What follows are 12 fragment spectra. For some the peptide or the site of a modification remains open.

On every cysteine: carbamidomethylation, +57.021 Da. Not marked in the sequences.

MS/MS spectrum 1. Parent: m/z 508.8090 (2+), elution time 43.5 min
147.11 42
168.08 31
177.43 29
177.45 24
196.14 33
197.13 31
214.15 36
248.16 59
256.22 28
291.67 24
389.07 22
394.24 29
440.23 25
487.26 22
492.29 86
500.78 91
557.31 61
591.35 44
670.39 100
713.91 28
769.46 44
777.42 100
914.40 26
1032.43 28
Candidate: not identified

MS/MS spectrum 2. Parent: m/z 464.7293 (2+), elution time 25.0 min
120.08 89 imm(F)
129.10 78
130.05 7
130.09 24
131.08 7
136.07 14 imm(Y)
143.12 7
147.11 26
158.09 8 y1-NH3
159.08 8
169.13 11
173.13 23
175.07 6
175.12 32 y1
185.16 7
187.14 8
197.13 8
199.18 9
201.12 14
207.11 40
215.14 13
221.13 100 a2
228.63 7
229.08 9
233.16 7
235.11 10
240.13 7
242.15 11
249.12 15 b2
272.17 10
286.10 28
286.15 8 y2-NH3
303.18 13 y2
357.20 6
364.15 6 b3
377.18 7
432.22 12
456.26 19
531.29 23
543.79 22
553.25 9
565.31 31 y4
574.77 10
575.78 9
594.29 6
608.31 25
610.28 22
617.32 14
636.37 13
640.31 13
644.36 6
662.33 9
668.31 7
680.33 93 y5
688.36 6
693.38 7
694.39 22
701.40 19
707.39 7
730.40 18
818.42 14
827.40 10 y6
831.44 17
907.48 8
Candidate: TFDVYQR (more likely than not)

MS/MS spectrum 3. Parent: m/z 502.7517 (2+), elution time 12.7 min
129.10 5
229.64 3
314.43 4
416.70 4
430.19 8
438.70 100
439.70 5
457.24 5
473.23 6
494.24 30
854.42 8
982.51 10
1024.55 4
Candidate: not identified

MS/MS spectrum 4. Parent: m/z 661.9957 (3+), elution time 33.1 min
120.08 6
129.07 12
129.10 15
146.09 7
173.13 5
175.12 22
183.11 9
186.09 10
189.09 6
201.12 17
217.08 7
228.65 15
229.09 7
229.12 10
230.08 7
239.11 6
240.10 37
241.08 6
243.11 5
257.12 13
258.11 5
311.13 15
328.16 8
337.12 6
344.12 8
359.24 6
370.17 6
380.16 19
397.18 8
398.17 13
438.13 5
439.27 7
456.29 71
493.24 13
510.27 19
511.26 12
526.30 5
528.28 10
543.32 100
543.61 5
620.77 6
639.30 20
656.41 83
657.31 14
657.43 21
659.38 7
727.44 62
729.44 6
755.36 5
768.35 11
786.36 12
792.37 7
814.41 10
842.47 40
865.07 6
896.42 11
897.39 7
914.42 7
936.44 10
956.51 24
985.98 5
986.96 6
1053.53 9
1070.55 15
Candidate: not identified

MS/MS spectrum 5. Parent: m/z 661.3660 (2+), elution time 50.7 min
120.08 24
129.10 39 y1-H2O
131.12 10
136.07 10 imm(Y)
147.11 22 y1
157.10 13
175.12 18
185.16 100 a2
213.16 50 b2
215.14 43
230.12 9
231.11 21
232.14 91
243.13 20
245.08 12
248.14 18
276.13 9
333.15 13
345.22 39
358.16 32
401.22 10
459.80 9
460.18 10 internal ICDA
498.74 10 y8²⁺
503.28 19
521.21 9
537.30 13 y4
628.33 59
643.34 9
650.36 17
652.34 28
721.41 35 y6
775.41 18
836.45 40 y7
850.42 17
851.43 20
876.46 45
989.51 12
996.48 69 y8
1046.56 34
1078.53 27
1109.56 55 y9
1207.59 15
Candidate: VIICDALNYIK (highly likely)

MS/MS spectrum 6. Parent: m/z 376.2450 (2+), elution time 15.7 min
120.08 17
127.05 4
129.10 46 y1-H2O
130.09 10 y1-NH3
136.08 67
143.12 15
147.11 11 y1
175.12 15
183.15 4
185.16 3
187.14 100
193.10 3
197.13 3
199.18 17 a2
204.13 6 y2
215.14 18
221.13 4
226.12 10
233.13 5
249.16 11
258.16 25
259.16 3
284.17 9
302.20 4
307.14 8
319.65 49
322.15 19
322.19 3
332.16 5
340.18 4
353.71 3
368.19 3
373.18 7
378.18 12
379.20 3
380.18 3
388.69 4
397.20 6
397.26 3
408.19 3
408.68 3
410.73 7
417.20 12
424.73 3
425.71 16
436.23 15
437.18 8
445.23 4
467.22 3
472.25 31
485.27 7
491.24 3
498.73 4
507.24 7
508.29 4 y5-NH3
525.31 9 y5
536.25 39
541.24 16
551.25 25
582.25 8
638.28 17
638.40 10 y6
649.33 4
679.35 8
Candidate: LLHALGK (about even)

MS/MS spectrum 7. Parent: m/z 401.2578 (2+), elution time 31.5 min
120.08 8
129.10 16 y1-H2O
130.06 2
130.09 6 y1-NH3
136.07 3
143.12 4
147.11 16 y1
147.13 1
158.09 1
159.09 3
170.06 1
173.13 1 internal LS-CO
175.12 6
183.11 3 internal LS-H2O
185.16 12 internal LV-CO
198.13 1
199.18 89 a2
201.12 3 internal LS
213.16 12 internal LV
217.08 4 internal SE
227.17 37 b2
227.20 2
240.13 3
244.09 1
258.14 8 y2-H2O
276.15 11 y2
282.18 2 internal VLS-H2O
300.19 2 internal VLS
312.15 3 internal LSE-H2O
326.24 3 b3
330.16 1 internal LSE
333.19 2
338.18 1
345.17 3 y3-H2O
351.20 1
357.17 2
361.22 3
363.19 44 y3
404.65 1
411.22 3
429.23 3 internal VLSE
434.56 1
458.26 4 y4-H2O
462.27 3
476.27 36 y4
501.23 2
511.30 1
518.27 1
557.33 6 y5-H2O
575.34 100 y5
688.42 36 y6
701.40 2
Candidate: LLVLSEK (highly likely)

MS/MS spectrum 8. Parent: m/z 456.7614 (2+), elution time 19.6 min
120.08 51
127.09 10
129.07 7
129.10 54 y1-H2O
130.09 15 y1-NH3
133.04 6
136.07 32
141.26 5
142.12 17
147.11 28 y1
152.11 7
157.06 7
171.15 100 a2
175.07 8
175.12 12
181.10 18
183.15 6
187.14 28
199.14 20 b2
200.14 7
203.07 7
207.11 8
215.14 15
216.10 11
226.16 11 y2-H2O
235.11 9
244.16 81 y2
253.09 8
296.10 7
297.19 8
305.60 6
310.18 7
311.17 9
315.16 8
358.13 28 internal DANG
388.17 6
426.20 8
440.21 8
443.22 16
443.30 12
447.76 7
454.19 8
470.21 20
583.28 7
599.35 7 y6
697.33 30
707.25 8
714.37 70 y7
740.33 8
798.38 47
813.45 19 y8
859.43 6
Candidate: VVDANGIPK (highly likely)

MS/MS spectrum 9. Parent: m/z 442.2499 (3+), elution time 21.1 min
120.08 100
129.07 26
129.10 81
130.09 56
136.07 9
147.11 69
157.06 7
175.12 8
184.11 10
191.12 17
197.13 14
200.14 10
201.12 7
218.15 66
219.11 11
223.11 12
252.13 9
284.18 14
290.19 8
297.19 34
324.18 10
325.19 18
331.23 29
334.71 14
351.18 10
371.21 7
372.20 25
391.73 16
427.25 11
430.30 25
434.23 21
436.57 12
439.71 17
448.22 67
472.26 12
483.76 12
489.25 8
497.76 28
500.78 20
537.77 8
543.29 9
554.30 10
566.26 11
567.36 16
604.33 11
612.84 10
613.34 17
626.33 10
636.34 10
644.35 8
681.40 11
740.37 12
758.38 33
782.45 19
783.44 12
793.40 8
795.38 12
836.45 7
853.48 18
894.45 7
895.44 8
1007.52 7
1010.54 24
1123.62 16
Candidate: unidentified

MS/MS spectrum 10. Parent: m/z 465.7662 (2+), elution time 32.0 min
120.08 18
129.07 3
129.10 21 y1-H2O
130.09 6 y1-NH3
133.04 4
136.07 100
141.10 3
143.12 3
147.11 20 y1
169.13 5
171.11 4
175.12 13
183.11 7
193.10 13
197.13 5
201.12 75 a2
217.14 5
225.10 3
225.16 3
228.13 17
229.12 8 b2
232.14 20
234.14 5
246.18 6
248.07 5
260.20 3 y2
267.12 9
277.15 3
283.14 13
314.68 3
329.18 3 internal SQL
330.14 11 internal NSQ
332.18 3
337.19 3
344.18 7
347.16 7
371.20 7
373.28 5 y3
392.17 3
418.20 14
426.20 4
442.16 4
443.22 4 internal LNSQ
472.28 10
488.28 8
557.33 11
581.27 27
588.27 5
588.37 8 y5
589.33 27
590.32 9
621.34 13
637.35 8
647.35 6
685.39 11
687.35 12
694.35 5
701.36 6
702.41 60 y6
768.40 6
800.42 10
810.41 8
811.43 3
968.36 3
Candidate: DLNSQLLK (more likely than not)

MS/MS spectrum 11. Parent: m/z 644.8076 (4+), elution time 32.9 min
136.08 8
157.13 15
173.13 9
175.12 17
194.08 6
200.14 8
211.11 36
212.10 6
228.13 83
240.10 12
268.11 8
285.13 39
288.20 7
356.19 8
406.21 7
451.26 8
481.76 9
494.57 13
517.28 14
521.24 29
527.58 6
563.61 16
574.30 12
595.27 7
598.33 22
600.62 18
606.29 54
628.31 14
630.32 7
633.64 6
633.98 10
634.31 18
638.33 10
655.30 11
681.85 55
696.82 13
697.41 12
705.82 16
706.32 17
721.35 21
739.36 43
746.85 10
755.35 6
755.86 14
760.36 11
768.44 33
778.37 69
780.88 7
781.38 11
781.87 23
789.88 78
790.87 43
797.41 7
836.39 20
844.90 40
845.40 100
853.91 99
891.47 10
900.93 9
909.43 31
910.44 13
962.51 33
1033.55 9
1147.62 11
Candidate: no reliable match

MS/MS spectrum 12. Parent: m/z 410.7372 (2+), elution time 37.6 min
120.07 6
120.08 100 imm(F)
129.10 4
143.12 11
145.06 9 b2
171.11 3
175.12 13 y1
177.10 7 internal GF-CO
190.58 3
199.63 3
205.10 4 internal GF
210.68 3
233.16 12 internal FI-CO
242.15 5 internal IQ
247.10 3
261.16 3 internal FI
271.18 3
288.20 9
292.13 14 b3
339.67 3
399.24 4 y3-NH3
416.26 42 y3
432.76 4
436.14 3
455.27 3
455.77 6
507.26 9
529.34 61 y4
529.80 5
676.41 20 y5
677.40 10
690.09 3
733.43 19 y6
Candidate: SGFIIQR (less likely); else SFGIIQR (less likely)
The order of two neighbouring residues is in doubt.

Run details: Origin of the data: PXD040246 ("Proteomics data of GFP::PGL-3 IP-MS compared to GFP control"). The sample material stems from Caenorhabditis elegans. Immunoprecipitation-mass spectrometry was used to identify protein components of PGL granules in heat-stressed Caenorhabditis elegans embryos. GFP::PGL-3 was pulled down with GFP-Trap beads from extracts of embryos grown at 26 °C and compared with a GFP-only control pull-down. The sample: material: embryos; treatment: heat stress (26 °C); extract: GFP-Trap immunoprecipitation. Digestion enzyme: trypsin. Spectra were recorded on Orbitrap Exploris 480 using HCD fragmentation.